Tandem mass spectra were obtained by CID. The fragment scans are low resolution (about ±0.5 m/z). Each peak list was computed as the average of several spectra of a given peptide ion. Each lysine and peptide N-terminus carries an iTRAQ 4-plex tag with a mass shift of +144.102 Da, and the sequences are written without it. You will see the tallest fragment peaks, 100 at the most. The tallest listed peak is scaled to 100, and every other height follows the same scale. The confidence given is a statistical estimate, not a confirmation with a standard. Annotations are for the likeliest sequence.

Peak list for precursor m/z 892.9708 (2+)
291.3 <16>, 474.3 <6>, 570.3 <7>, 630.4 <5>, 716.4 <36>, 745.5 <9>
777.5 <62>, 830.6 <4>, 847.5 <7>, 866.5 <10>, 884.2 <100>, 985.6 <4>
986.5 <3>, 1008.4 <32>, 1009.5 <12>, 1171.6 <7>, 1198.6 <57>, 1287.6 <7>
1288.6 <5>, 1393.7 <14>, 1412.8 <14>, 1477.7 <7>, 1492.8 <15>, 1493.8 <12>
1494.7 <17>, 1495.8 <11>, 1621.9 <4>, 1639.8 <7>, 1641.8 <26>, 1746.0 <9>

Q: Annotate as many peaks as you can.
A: 291.3 -> y1, 474.3 -> b3, 570.3 -> b4-17, 716.4 -> b5, 777.5 -> y6, 884.2 -> precursor-18^2+, 1008.4 -> b7, 1009.5 -> b7 isotope, 1198.6 -> y9, 1393.7 -> b11, 1412.8 -> y11, 1477.7 -> b12-17, 1492.8 -> y12-17, 1493.8 -> y12-17 isotope, 1494.7 -> b12, 1495.8 -> b12 isotope

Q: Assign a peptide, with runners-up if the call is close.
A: MPTLEEYGTNLTK 99%